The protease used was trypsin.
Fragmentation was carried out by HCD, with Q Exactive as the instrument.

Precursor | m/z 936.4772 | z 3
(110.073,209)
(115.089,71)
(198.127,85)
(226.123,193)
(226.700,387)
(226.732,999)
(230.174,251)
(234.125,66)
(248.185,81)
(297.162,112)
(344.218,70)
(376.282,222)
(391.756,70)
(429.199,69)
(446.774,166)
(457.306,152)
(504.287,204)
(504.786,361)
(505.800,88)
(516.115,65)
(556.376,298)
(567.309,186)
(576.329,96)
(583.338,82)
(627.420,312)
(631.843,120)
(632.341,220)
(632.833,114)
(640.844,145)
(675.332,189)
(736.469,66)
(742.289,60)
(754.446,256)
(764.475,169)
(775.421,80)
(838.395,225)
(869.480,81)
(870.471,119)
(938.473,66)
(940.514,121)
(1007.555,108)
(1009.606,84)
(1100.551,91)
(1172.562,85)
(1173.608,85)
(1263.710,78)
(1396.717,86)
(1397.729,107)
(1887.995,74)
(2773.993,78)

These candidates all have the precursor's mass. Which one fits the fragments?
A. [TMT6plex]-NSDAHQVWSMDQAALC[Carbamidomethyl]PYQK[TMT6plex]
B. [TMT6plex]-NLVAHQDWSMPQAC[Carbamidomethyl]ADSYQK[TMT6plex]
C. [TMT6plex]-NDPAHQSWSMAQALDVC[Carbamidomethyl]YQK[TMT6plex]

Answer: B

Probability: 0.99
Fragment assignments:
m/z 110.073: Imm-H
m/z 230.174: whole tag
m/z 297.162: internal PQA
m/z 344.218: b1
m/z 376.282: y1
m/z 446.774: b6++
m/z 457.306: b2
m/z 504.287: b7++
m/z 556.376: b3
m/z 627.420: b4
m/z 631.843: b9-H2O++
m/z 632.341: b9-NH3++
m/z 632.833: b9-NH3++ M+1
m/z 640.844: b9++
m/z 754.446: y4
m/z 764.475: b5
m/z 869.480: y5
m/z 940.514: y6
m/z 1007.555: b7
m/z 1100.551: y7
m/z 1396.717: y10
m/z 1397.729: y10 M+1